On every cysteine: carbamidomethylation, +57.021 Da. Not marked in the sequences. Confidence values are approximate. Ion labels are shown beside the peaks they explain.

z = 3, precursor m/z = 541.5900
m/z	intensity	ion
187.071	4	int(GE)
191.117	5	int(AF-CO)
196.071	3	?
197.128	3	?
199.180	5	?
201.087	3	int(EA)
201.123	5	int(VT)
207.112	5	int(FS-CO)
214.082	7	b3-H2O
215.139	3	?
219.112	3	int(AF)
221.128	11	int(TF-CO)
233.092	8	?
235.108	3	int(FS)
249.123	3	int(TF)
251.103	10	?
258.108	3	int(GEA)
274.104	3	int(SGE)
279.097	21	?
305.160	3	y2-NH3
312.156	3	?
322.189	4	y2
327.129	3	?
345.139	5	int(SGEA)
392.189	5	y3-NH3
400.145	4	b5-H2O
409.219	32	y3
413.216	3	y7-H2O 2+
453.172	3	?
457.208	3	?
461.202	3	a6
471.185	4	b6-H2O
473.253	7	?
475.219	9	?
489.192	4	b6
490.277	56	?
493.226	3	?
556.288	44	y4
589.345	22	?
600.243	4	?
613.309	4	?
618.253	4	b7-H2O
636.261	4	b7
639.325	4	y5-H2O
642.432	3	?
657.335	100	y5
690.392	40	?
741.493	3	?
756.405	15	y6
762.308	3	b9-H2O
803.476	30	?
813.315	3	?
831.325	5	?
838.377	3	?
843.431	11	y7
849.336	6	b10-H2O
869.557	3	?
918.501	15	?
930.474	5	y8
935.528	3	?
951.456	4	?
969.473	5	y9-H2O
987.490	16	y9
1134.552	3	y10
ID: GSSGEAFGSSVTFSFR (prob. 99%)
Mods: none
Molecular formula: C71H103N19O25
Monoisotopic mass: 1621.7372 Da
Mass error: +6.7 ppm
From protein: Keratin, type II cytoskeletal 2 epidermal (KRT2, P35908)
Residues: 624-639
Precursor neutral mass: 1621.748 Da
Stretches of unproven order: G1-A6, F15-R16

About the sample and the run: Taxonomy: Homo sapiens. Experimental condition: material: exosomes (extracellular vesicles) from AML blasts; clinical group: acute myeloid leukemia; method: LC-MS/MS, Q Exactive. Digested with trypsin. Fragmented using HCD.